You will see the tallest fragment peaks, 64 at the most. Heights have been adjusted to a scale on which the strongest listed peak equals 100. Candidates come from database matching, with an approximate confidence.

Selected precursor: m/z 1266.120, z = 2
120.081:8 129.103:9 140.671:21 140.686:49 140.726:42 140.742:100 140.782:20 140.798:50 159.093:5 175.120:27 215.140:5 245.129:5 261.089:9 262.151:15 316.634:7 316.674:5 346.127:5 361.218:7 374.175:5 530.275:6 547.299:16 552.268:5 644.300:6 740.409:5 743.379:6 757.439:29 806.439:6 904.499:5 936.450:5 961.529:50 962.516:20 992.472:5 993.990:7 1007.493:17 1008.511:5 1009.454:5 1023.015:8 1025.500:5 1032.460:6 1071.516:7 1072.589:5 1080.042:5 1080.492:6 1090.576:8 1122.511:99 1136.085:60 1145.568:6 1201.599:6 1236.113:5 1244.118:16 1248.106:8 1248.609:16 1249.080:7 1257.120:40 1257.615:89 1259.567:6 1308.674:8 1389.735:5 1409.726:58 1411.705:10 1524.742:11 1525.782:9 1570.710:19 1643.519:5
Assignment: MELNGVVIEDTFAEGFPIWVSR + a sodium ion in place of a proton (+21.982 Da) (site open) [fairly confident, 90%]
Protein match: Formylmethanofuran--tetrahydromethanopterin formyltransferase (ftr, Q6LWU5)
Interpreted peaks:
  1122.511 b10
  1257.615 precursor-NH3²⁺
  1136.085 y20²⁺
  1409.726 y12
  961.529 y8
  1257.120 precursor-H2O²⁺
  757.439 y6
  175.120 y1
  1570.710 b14
  1007.493 b9
  547.299 y4
  262.151 y2
  1524.742 y13
  261.089 b2
  120.081 immonium F
  1308.674 y11
  1090.576 y9
  993.990 y17²⁺
  361.218 y3
  530.275 y4-NH3
  743.379 b7
  644.300 b6
  740.409 y6-NH3
  245.129 y2-NH3
  159.093 immonium W
  904.499 y7
  374.175 b3

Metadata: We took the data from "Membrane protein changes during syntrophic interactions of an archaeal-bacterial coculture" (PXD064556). Organisms in this study: Nitratidesulfovibrio vulgaris str. Hildenborough and Methanococcus maripaludis S2. Sample conditions: treatment: monoculture; material: whole cells; medium: CCMA medium, anaerobic, 37 °C; time: stationary phase. The protein sample was treated with trypsin for digestion. Instrument: Orbitrap Exploris 480, HCD.